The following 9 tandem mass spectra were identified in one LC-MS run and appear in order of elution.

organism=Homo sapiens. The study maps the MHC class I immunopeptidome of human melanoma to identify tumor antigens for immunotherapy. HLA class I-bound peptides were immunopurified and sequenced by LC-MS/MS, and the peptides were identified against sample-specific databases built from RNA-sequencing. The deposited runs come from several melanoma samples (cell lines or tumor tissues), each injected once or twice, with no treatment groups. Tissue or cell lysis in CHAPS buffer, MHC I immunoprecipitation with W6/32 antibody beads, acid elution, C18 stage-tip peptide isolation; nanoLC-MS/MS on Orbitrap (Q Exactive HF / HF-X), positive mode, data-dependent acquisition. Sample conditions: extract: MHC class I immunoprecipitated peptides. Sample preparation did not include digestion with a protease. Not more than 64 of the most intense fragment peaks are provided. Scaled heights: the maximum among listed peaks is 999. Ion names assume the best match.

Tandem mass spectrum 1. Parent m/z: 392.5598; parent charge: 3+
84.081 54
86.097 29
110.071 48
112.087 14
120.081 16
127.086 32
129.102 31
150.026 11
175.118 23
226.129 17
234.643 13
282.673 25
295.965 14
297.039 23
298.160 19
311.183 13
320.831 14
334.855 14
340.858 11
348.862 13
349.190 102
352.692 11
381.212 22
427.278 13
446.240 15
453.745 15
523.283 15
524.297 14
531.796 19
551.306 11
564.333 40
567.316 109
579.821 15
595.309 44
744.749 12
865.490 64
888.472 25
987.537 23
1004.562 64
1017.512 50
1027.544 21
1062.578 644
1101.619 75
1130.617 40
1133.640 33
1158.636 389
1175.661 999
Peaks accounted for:
865.490: y6
311.183: b3
595.309: b5
298.160: b5++
888.472: b7
427.278: y3-NH3
564.333: y4-NH3
282.673: y4-NH3++
1004.562: y7-NH3
1101.619: y8-NH3
1027.544: b8-NH3
127.086: a2
567.316: a5
1175.661: prec
86.097: imm L/I
110.071: imm H
112.087: imm R-NH3
120.081: imm F
Putative peptide: GPRFHHRRL (probable, 90%)
Mass error: -0.7 ppm; Explained intensity: 50%; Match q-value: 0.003; Protein's organism: Homo sapiens; Precursor neutral mass: 1174.658 Da; Residues whose order the peaks leave open: G1-R3, F4-H5, H6-R7, R8-L9

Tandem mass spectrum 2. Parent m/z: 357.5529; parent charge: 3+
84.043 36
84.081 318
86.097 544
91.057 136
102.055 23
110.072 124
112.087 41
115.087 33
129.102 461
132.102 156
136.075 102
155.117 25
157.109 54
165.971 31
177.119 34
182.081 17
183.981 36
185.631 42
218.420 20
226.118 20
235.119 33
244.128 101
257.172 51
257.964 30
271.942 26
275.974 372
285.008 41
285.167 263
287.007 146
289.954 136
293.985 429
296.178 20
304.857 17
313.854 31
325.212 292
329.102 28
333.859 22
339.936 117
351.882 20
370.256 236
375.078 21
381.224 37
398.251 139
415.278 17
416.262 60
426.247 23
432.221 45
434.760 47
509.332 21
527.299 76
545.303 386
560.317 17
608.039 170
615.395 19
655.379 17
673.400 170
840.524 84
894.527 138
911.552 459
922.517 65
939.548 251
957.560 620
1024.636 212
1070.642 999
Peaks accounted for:
132.102: y1
416.262: y4
545.303: y5
673.400: y6
285.167: b2
398.251: b3
434.760: b7++
939.548: b8
527.299: y5-H2O
381.224: b3-NH3
426.247: b7-NH3++
922.517: b8-NH3
257.172: a2
370.256: a3
911.552: a8
1070.642: prec
84.043: imm E-H2O
84.081: imm K-NH3
86.097: imm L/I
102.055: imm E
112.087: imm R-NH3
Putative peptide: RQIKERGAL (confident, 99%)
Mass error: +1.2 ppm; Explained intensity: 50%; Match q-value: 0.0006; Protein's organism: Homo sapiens; Precursor neutral mass: 1069.637 Da; Residues whose order the peaks leave open: R1-Q2, R6-G7

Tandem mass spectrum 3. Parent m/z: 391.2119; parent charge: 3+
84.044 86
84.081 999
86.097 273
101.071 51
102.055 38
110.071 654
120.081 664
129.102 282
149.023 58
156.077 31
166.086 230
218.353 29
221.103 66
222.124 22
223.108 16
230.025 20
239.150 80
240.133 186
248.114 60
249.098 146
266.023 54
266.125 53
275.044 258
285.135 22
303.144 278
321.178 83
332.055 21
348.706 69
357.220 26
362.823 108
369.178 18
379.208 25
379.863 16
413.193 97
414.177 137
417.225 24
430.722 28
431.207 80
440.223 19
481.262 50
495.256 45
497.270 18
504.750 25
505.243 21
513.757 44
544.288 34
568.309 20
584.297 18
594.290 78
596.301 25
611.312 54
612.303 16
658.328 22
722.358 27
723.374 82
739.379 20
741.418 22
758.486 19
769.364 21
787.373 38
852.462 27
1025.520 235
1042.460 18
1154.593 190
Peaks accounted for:
166.086: y1
303.144: y2
431.207: y3
544.288: y4
658.328: y5
787.373: y6
741.418: b6
285.135: y2-H2O
413.193: y3-H2O
414.177: y3-NH3
769.364: y6-H2O
1025.520: y8-H2O
513.757: y8-NH3++
239.150: b2-H2O
240.133: b2-NH3
120.081: b2-H2O++
497.270: b4-NH3
611.312: b5-NH3
852.462: b7-NH3
495.256: b8-NH3++
266.125: QH internal
379.208: IQH internal
84.044: imm E-H2O
84.081: imm K-NH3
86.097: imm L/I
101.071: imm Q
102.055: imm E
110.071: imm H
Putative peptide: KQKENIQHF (confident, 99%)
Mass error: -0.6 ppm; Explained intensity: 69%; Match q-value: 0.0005; Protein's organism: Homo sapiens; Precursor neutral mass: 1170.614 Da; Residues whose order the peaks leave open: K1-K3

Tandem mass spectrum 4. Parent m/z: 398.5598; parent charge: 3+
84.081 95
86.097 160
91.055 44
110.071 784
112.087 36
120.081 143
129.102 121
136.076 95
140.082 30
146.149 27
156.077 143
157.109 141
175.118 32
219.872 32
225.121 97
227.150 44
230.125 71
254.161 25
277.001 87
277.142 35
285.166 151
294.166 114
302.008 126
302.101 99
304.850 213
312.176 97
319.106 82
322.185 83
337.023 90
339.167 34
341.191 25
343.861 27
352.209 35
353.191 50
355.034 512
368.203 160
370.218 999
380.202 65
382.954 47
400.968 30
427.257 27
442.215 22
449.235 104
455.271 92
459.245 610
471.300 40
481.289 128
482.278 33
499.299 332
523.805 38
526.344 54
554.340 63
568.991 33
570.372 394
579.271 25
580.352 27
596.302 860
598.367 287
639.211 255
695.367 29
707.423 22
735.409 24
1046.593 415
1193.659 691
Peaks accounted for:
322.185: y2
459.245: y3
230.125: y3++
596.302: y4
695.367: y5
285.166: b2
499.299: b4
598.367: b5
442.215: y3-NH3
579.271: y4-NH3
481.289: b4-H2O
482.278: b4-NH3
580.352: b5-H2O
471.300: a4
570.372: a5
1193.659: prec
86.097: imm L/I
110.071: imm H
112.087: imm R-NH3
120.081: imm F
Putative peptide: RQLTVHHRF (confident, 99%)
Mass error: -0.2 ppm; Explained intensity: 50%; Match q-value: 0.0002; Protein's organism: Homo sapiens; Precursor neutral mass: 1192.658 Da; Residues whose order the peaks leave open: R1-Q2, L3-T4, R8-F9

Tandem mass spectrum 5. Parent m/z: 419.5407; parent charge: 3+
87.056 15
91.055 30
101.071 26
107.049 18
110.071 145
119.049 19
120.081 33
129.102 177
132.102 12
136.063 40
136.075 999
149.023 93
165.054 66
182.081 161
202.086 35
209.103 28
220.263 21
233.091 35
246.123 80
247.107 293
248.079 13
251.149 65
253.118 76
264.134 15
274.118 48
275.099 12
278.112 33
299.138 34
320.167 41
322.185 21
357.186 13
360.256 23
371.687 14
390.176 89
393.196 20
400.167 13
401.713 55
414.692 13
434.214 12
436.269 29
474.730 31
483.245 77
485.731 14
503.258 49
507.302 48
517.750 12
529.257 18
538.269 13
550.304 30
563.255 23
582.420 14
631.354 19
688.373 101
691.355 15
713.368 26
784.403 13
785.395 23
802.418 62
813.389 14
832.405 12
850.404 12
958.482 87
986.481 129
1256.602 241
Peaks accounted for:
182.081: y1
253.118: y2
390.176: y3
503.258: y4
631.354: y5
688.373: y6
802.418: y7
401.713: y7++
483.245: y8++
538.269: b9++
785.395: y7-NH3
393.196: y7-NH3++
474.730: y8-NH3++
274.118: b2-H2O
275.099: b2-NH3
850.404: b7-NH3
986.481: b8-H2O
529.257: b9-H2O++
101.071: a1
264.134: a2
1256.602: prec
209.103: HA internal
251.149: IH internal
278.112: YN internal
322.185: IHA internal
436.269: GKIH internal
87.056: imm N
110.071: imm H
136.075: imm Y
Putative peptide: QYYNGKIHAY (confident, 99%)
Mass error: +1.3 ppm; Explained intensity: 65%; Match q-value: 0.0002; Protein's organism: Homo sapiens; Precursor neutral mass: 1255.600 Da; Residues whose order the peaks leave open: Q1-Y2

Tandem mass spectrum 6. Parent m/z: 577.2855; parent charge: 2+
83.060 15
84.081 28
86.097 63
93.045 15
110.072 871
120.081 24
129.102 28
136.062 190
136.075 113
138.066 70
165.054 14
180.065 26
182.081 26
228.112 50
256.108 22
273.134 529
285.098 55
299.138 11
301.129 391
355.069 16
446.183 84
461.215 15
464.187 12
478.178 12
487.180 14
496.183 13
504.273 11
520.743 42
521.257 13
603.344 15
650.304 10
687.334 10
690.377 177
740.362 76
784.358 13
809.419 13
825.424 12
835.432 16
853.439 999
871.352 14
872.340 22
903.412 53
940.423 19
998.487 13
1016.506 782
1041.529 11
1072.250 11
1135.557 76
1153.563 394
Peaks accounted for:
504.273: y4
603.344: y5
690.377: y6
853.439: y7
1016.506: y8
301.129: b2
464.187: b3
650.304: b5
461.215: b7++
835.432: y7-H2O
998.487: y8-H2O
446.183: b3-H2O
903.412: b7-H2O
273.134: a2
1153.563: prec
86.097: imm L/I
110.072: imm H
136.075: imm Y
Putative peptide: HYYSVRDTL (confident, 99%)
Mass error: +0.1 ppm; Explained intensity: 83%; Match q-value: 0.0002; Protein's organism: Homo sapiens; Precursor neutral mass: 1152.556 Da; Residues whose order the peaks leave open: R6-D7, T8-L9

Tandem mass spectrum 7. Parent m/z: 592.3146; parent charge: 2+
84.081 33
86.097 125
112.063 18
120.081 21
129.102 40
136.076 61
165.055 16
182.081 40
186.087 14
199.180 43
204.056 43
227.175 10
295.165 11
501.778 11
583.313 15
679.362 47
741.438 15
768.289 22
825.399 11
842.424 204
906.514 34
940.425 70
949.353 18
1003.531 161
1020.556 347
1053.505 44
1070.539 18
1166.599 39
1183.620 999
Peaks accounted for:
182.081: y1
842.424: y6
1070.539: y8
227.175: b2
741.438: b6
501.778: b8++
825.399: y6-NH3
940.425: y7-NH3
1053.505: y8-NH3
199.180: a2
583.313: prec-H2O++
1183.620: prec
86.097: imm L/I
120.081: imm F
136.076: imm Y
Putative peptide: ILDSRRFNY (confident, 99%)
Mass error: +0.1 ppm; Explained intensity: 67%; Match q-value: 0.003; Protein's organism: Homo sapiens; Precursor neutral mass: 1182.615 Da; Residues whose order the peaks leave open: S4-R6, F7-N8

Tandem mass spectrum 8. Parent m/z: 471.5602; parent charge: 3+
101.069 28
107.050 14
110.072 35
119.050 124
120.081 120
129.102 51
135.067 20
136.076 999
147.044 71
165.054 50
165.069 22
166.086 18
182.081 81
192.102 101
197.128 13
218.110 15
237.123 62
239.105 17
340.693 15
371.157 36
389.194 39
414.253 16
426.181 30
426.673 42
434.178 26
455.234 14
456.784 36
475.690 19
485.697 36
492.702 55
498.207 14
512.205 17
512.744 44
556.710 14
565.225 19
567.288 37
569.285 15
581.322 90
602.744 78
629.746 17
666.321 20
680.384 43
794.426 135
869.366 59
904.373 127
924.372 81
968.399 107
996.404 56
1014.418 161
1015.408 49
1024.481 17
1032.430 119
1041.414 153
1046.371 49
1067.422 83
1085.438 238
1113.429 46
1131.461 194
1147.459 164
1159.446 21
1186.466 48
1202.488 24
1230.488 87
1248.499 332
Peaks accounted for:
166.086: y1
581.322: y4
680.384: y5
340.693: y5++
794.426: y6
455.234: y7++
1024.481: y8
512.744: y8++
569.285: y9++
101.069: imm Q
120.081: imm F
Putative peptide: M[Oxidation]QIDDNVMRKF (probable, 90%)
Mass error: -0.0 ppm; Explained intensity: 11%; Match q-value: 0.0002; Protein's organism: Homo sapiens; Precursor neutral mass: 1411.659 Da; Residues whose order the peaks leave open: M1-Q2, M8-K10

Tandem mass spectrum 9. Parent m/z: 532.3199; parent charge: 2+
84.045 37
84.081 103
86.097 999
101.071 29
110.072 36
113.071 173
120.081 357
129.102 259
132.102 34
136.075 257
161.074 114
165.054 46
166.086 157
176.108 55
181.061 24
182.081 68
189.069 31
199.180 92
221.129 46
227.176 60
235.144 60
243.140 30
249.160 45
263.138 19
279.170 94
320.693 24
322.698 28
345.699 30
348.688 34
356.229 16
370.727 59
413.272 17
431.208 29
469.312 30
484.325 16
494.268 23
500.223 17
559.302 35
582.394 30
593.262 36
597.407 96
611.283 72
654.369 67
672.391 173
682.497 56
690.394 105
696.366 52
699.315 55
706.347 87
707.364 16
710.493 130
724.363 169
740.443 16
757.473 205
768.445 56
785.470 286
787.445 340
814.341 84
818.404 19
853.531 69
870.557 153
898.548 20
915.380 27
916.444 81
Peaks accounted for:
166.086: y1
279.170: y2
189.069: b2
431.208: b4
559.302: b5
672.391: b6
785.470: b7
898.548: b8
654.369: b6-H2O
768.445: b7-NH3
161.074: a2
757.473: a7
870.557: a8
356.229: NKI internal
469.312: NKIL internal
484.325: KNKI internal
84.081: imm K-NH3
86.097: imm L/I
120.081: imm F
Putative peptide: GMKNKILIF (confident, 99%)
Mass error: -0.7 ppm; Explained intensity: 48%; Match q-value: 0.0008; Precursor neutral mass: 1062.625 Da; Residues whose order the peaks leave open: G1-M2, K3-N4